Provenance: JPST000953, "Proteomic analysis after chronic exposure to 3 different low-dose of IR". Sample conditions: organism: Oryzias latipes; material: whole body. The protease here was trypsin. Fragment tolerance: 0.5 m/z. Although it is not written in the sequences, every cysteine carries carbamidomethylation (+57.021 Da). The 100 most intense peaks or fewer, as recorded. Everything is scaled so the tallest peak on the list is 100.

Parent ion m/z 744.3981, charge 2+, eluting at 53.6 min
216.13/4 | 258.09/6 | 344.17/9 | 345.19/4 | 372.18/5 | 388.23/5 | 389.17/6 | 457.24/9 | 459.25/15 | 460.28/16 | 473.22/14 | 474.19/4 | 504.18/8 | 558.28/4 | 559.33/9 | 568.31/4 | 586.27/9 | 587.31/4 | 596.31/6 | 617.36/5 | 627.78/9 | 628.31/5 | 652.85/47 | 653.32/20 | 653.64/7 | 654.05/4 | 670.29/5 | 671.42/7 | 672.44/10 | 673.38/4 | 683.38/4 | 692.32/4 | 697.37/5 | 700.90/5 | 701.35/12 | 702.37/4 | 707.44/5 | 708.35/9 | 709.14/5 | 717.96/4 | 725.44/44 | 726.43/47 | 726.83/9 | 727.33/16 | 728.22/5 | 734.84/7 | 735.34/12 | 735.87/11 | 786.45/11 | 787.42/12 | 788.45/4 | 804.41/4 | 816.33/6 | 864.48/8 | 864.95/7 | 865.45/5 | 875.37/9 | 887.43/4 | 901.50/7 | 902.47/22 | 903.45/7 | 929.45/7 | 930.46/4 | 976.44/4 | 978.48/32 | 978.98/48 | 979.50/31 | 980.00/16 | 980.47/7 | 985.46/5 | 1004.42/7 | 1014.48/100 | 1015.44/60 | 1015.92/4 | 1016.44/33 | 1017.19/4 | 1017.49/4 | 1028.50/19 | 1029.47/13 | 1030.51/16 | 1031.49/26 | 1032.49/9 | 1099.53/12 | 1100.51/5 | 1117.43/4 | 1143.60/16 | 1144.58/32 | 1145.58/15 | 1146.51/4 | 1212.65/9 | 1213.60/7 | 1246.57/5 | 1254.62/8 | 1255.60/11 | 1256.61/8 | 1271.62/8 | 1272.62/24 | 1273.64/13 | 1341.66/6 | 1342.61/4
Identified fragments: 389.17 (y3) | 460.28 (y4) | 559.33 (y5) | 672.44 (y6) | 787.42 (y7) | 902.47 (y8) | 1031.49 (y9) | 1144.58 (y10) | 1272.62 (y11) | 700.90 (y12(2+)) | 216.13 (b2) | 344.17 (b3) | 457.24 (b4) | 586.27 (b5) | 701.35 (b6) | 816.33 (b7) | 929.45 (b8) | 1028.50 (b9) | 1099.53 (b10) | 1212.65 (b11) | 1341.66 (b12) | 258.09 (y2-H2O) | 372.18 (y3-NH3) | 1014.48 (y9-NH3) | 1254.62 (y11-H2O) | 1255.60 (y11-NH3) | 627.78 (y11-H2O(2+)) | 568.31 (b5-H2O) | 683.38 (b6-H2O) | 558.28 (a5) | 735.34 (parent-H2O(2+)) | 587.31 (b5 iso1) | 702.37 (b6 iso1) | 903.45 (y8 iso1) | 930.46 (b8 iso1) | 1015.44 (y9-NH3 iso1) | 1029.47 (b9 iso1) | 1032.49 (y9 iso1) | 1100.51 (b10 iso1) | 1145.58 (y10 iso1) | 1213.60 (b11 iso1) | 1256.61 (y11-NH3 iso1) | 1273.64 (y11 iso1) | 1342.61 (b12 iso1)
Match: SKQLEDDLVALQ(deam)K (confidence 95%)
PTMs: deamidation on Q12
Elemental formula: C64H110N16O24
Theoretical neutral mass: 1486.7879 Da
Precursor error: -4.2 ppm
Intensity explained: 48%
Residues the ladder does not order: none